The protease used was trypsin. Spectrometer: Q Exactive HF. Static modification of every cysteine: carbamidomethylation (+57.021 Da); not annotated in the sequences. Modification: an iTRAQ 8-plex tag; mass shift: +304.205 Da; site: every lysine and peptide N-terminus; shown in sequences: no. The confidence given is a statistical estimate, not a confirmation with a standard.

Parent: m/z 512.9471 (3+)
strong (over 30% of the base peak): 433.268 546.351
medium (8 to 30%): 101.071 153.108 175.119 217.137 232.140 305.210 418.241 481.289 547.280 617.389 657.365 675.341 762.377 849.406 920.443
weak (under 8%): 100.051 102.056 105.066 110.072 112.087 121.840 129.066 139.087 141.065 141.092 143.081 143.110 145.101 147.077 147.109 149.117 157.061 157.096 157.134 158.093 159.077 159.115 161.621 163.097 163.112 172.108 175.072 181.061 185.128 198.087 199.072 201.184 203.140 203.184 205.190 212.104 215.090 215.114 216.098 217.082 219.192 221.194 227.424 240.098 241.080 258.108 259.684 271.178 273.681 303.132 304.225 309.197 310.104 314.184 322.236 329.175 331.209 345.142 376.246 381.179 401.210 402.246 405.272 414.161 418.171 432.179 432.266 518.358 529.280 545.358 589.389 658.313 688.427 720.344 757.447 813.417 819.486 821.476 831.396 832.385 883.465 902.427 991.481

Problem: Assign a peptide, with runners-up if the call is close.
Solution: QIAASSQESVGR, 99%

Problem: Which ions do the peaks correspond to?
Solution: [(101.07, "Q immonium"), (102.06, "E immonium"), (112.09, "R-NH3 immonium"), (141.07, "internal AS-H2O"), (143.08, "internal AA"), (147.08, "internal SS-CO"), (157.06, "internal SS-H2O"), (157.10, "internal VG"), (157.13, "internal IA-CO"), (158.09, "y1-NH3"), (159.08, "internal AS"), (175.07, "internal SS"), (175.12, "y1"), (185.13, "internal IA"), (198.09, "internal SQ-H2O"), (199.07, "internal ES-H2O"), (215.11, "y2-NH3"), (216.10, "internal SQ"), (217.08, "internal ES"), (232.14, "y2"), (240.10, "internal QE-H2O"), (258.11, "internal QE"), (303.13, "internal SSQ"), (305.21, "cleaved tag"), (314.18, "y3-NH3"), (331.21, "y3"), (345.14, "internal SQE"), (401.21, "y4-NH3"), (405.27, "a1"), (418.24, "y4"), (433.27, "b1"), (518.36, "a2"), (546.35, "b2"), (547.28, "y5"), (589.39, "a3"), (617.39, "b3"), (658.31, "y6-NH3"), (675.34, "y6"), (688.43, "b4"), (757.45, "b5-H2O"), (762.38, "y7"), (831.40, "y8-H2O"), (832.39, "y8-NH3"), (849.41, "y8"), (902.43, "y9-H2O"), (920.44, "y9"), (991.48, "y10")]

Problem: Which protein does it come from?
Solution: Delta-1-pyrroline-5-carboxylate synthase (ALDH18A1, A0A452DZ44), residues 472 to 483; number of other genes with the same peptide: 4.

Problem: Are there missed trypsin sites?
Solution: The peptide contains none.